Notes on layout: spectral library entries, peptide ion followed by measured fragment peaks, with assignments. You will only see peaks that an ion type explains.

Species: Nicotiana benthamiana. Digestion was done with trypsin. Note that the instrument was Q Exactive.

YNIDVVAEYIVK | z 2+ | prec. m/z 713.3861
102.055 : 7 immonium E
129.102 : 23 y1-H2O
130.086 : 12 y1-NH3
136.076 : 100 immonium Y
143.118 : 8 VA-CO internal
147.113 : 17 y1
171.113 : 5 VA internal
173.092 : 5 AE-CO internal
185.165 : 6 IV-CO internal
187.108 : 3 DV-CO internal
200.139 : 13 NI-CO internal
201.087 : 4 AE internal
201.123 : 9 ID-CO internal
213.159 : 4 IV internal
215.103 : 3 DV internal
228.134 : 9 NI internal
229.118 : 8 ID internal
246.181 : 9 y2
249.160 : 3 YI-CO internal
250.118 : 12 a2
261.087 : 18 b2-NH3
277.155 : 3 YI internal
278.113 : 80 b2
293.114 : 3 EY internal
300.154 : 6 VAE internal
314.172 : 6 DVV internal
328.187 : 4 IDV internal
343.162 : 8 NID internal
359.268 : 7 y3
364.149 : 10 AEY internal
374.169 : 3 b3-NH3
385.207 : 3 DVVA internal
391.198 : 4 b3
442.231 : 2 NIDV internal
463.218 : 7 VAEY internal
477.234 : 8 AEYI internal
489.197 : 7 b4-NH3
506.221 : 7 b4
522.329 : 11 y4
651.372 : 6 y5
722.407 : 16 y6
821.478 : 23 y7
920.546 : 10 y8
1035.572 : 24 y9
1148.657 : 13 y10
Reliability: 99%

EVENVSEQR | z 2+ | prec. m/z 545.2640
101.071 : 10 immonium Q
102.055 : 30 a1
112.087 : 4 immonium R-NH3
158.092 : 3 y1-NH3
175.119 : 30 y1
186.124 : 6 NV-CO internal
189.086 : 3 SE-CO internal
199.072 : 5 SE-H2O internal
201.123 : 83 a2
211.108 : 31 b2-H2O
214.119 : 2 NV internal
217.082 : 6 SE internal
226.082 : 12 EN-H2O internal
229.118 : 21 b2
244.092 : 23 EN internal
286.150 : 7 y2-NH3
303.177 : 34 y2
340.149 : 12 b3-H2O
343.161 : 2 VEN internal
415.196 : 2 y3-NH3
432.220 : 20 y3
454.193 : 11 b4-H2O
472.203 : 4 b4
501.243 : 5 y4-H2O
502.223 : 6 y4-NH3
519.252 : 100 y4
536.262 : 2 precursor-H2O^2
553.258 : 12 b5-H2O
618.320 : 29 y5
715.338 : 10 y6-NH3
732.362 : 43 y6
843.393 : 7 y7-H2O
844.376 : 12 y7-NH3
861.405 : 64 y7
Reliability: 99%

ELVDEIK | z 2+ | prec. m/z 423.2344
102.055 : 13 a1
129.102 : 37 y1-H2O
130.086 : 29 y1-NH3
147.113 : 55 y1
185.165 : 9 LV-CO internal
187.107 : 6 VD-CO internal
213.160 : 3 LV internal
215.103 : 24 VD internal
215.139 : 59 a2
217.082 : 6 DE-CO internal
225.123 : 16 b2-H2O
242.187 : 5 y2-H2O
243.133 : 10 b2
245.077 : 40 DE internal
260.197 : 59 y2
302.171 : 9 y5^2
324.191 : 6 b3-H2O
344.145 : 39 VDE internal
358.161 : 4 DEI internal
371.229 : 28 y3-H2O
389.239 : 16 y3
429.233 : 5 a4
439.219 : 4 b4-H2O
457.230 : 5 b4
486.258 : 4 y4-H2O
487.242 : 4 y4-NH3
504.266 : 100 y4
585.325 : 3 y5-H2O
603.335 : 67 y5
716.418 : 4 y6
Reliability: 99%

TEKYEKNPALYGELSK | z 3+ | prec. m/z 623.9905
102.055 : 8 immonium E
129.102 : 100 y1-H2O
130.086 : 11 y1-NH3
136.075 : 21 immonium Y
141.102 : 17 PA-CO internal
147.113 : 20 y1
169.097 : 26 PA internal
187.071 : 7 GE internal
203.103 : 54 a2
212.102 : 5 NP internal
216.134 : 7 y2-H2O
221.092 : 6 YG internal
231.097 : 28 b2
234.145 : 30 y2
249.159 : 2 LY-CO internal
277.154 : 6 LY internal
282.181 : 11 PAL internal
283.140 : 4 NPA internal
292.166 : 4 KY internal
300.155 : 5 GEL internal
347.228 : 19 y3
350.133 : 12 YGE internal
359.194 : 7 b3
372.188 : 4 EKN internal
390.199 : 5 b6^2
421.208 : 6 EKY internal
438.219 : 6 b7-H2O^2
438.711 : 12 b7-NH3^2
447.219 : 13 b7^2
463.221 : 7 LYGE internal
476.272 : 4 y4
487.234 : 5 b8-NH3^2
489.269 : 26 y9^2
495.749 : 7 b8^2
504.243 : 5 b4-H2O
522.257 : 13 b4
531.266 : 12 b9^2
533.294 : 38 y5
535.247 : 7 YEKN internal
547.295 : 4 y14^3
549.303 : 4 KYEK internal
587.806 : 6 b10^2
610.337 : 2 y11^2
618.314 : 4 precursor-NH3^3
631.310 : 4 PALYGE internal
651.295 : 8 b5
669.334 : 2 b11^2
696.355 : 63 y6
756.391 : 6 y13^2
756.886 : 6 y13^2 13C
779.393 : 10 b6
792.413 : 6 y7-NH3
809.439 : 68 y7
820.437 : 9 y14^2
875.423 : 14 b7-H2O
876.416 : 17 b7-NH3
880.478 : 15 y8
893.430 : 10 b7
977.527 : 35 y9
Reliability: 99%

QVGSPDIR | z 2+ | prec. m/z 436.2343
101.071 : 8 a1
112.087 : 4 immonium R-NH3
117.066 : 15 GS-CO internal
129.102 : 40 VG-CO internal
145.061 : 6 GS internal
157.097 : 5 VG internal
158.092 : 6 y1-NH3
175.119 : 36 y1
185.092 : 3 SP internal
200.139 : 21 a2
210.124 : 9 b2-H2O
211.108 : 8 b2-NH3
213.087 : 6 PD internal
228.134 : 3 b2
250.644 : 20 y4^2
267.145 : 2 b3-H2O
268.128 : 1 b3-NH3
271.177 : 4 y2-NH3
288.203 : 100 y2
313.666 : 4 y6-H2O^2
354.176 : 3 b4-H2O
355.159 : 3 b4-NH3
403.230 : 5 y3
427.230 : 7 precursor-H2O^2
483.254 : 3 y4-NH3
500.282 : 22 y4
566.256 : 11 b6-H2O
644.336 : 36 y6
743.404 : 4 y7
Reliability: 99%